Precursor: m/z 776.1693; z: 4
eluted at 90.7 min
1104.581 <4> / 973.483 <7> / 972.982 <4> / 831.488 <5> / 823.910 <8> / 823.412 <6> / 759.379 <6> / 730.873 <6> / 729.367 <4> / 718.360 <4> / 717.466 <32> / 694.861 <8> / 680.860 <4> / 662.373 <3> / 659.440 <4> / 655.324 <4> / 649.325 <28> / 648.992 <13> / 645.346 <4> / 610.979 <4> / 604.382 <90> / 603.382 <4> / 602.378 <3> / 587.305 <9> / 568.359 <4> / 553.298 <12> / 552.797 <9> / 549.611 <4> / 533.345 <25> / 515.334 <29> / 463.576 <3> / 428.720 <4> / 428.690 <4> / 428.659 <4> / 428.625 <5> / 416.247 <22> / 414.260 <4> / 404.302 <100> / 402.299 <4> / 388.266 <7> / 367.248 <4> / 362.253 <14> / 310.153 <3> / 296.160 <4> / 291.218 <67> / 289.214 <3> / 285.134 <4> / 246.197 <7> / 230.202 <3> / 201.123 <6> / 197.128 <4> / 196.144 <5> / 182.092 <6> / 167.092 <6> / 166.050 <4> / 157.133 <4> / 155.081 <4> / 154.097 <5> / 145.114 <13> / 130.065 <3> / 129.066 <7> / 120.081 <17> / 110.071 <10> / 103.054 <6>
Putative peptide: [iTRAQ4plex]-K[iTRAQ4plex]LEGDASDFHEQIADLQAQIAELK[iTRAQ4plex] 0.99
Mods: an iTRAQ 4-plex tag on the N-terminus, an iTRAQ 4-plex tag on K1 and an iTRAQ 4-plex tag on K24
Elemental formula: C128[13C]9H221N34[15N]3O44
Theoretical neutral mass: 3100.6406 Da
Precursor error: +2.4 ppm
Bonds covered: 13 of 23
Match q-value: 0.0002
Protein: Myosin-11 (MYH11, P35749)
Assigned peaks:
y(2) 404.302
y(4) 604.382
y(1) 291.218
y(5) 717.466
y(3)-H2O 515.334
b(15)^3+ 13C 649.325
y(3) 533.345
b(5)^2+ 416.247
imm F 120.081
b(15)^3+ 648.992
imm H 110.071
b(8)^2+ 552.797
b(10)^2+ 694.861
b(12)^2+ 13C 823.910
b(15)^2+ 13C 973.483
b(11)^2+ 759.379
b(12)^2+ 823.412
b(5) 831.488
y(6)-H2O^2+ 414.260
b(15)^2+ 972.982
b(17)^3+ 729.367
b(3) 659.440
internal-FH 285.134
b(8) 1104.581
b(10)^3+ 463.576

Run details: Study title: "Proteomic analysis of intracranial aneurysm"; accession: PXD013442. The material is from Homo sapiens. Recorded for this sample: material: brain vessel tissue; groups in itraq mix: control and three intracranial aneurysm subgroups (pooled). Cleaved with trypsin. The peptide ions were fragmented by HCD; the mass spectrometer was LTQ Orbitrap.